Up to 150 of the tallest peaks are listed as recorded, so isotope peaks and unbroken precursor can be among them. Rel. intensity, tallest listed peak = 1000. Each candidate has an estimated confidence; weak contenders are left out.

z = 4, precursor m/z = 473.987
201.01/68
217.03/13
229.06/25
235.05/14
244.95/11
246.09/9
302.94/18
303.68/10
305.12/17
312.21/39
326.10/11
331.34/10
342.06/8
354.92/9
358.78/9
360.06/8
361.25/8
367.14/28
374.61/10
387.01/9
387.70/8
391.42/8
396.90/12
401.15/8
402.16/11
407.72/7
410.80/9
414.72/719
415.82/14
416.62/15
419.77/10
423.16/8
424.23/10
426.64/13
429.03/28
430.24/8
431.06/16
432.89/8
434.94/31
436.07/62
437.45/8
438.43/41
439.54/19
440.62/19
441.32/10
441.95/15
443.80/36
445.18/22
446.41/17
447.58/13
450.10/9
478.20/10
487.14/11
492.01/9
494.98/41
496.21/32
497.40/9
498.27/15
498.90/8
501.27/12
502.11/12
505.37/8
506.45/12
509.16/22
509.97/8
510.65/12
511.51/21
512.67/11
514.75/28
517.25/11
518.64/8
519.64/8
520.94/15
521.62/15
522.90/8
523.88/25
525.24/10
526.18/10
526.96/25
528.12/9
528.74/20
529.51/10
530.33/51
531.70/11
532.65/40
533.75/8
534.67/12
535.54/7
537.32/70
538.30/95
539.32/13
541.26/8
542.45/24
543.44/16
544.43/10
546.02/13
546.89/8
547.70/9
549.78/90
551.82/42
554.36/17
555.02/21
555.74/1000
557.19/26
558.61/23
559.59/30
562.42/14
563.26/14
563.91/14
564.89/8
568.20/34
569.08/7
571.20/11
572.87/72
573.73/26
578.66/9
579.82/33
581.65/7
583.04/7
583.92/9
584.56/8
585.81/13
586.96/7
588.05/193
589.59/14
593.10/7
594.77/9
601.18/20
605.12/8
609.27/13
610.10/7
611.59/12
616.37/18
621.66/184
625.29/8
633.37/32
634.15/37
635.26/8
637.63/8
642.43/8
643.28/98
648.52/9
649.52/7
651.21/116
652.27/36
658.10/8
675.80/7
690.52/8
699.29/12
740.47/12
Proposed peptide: DIGKEETREPEIEYGK
Chance of being right: 0.99
Alternatives: none found
Molecular formula: C81H129N21O31 | Matched intensity: 26% | Bonds covered: 3 of 15 | Source protein: L-2-aminoadipate reductase (lys1, P40976) | Location: 965-980 | Taxon: Schizosaccharomyces pombe | Neutral mass: 1891.919 Da
Fragment ions:
229.06	b_2
367.14	y_3
549.78	y_14-H2O^3
555.74	y_14^3
643.28	b_11^2

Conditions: The sample originates from Schizosaccharomyces pombe OY26. Recorded for this sample: strain: oy26; material: whole cell lysate; extract: in-gel digest with AspN. Cleavage enzyme: Asp-N. Fragmentation by CID; spectra measured on LTQ Orbitrap Elite. Fragment masses are of low resolution, good to about 0.5 m/z.